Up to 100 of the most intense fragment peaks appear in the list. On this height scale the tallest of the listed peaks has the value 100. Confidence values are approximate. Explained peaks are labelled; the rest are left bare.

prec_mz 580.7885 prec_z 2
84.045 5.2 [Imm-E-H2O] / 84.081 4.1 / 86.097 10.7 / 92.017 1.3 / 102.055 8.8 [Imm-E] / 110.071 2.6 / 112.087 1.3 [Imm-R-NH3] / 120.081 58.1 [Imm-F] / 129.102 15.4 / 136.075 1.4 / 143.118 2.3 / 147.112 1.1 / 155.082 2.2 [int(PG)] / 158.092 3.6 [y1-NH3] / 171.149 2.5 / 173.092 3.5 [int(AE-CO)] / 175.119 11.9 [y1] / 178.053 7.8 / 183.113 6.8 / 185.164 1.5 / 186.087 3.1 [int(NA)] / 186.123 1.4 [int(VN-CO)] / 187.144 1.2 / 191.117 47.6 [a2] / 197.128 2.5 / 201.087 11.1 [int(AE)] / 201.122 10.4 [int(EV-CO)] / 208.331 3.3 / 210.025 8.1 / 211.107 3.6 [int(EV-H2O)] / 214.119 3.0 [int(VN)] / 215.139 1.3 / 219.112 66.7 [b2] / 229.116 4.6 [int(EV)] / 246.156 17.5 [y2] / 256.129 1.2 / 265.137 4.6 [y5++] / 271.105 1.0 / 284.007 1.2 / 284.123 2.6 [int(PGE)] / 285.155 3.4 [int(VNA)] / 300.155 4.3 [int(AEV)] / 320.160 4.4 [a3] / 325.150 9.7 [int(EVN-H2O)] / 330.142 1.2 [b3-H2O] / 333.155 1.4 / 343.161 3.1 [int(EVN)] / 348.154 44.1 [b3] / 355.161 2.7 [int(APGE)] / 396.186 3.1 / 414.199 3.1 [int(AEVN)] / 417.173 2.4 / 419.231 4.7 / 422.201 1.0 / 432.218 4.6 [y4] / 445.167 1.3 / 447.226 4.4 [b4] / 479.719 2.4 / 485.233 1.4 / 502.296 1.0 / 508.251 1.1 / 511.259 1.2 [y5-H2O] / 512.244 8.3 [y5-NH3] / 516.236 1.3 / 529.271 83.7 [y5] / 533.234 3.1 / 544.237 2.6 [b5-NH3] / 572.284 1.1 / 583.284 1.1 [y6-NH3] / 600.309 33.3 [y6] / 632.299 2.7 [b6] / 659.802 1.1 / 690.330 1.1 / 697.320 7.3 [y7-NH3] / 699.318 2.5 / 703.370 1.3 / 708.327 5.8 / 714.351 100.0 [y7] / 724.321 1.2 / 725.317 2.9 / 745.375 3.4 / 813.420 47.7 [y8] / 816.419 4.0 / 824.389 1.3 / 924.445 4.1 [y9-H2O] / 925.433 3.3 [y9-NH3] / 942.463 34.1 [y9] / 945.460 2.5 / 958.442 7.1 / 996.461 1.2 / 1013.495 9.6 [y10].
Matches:
1. FAEVNAPGEAR (confidence 0.99)
PTMs: none | Chemical formula: C50H77N15O17 | Theoretical neutral mass: 1159.5622 Da | Intensity explained: 83% | Cleavages seen: 9 of 10 | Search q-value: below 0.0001 | Source protein: Alkyl hydroperoxide reductase E (RAM_10750, A0A9R0NU11) | Residues: 130-140

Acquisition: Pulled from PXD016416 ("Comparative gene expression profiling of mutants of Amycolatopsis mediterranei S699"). The sample derives from Amycolatopsis mediterranei S699. The sample: material: cells. The enzyme used for digestion was trypsin. Recorded on Q Exactive.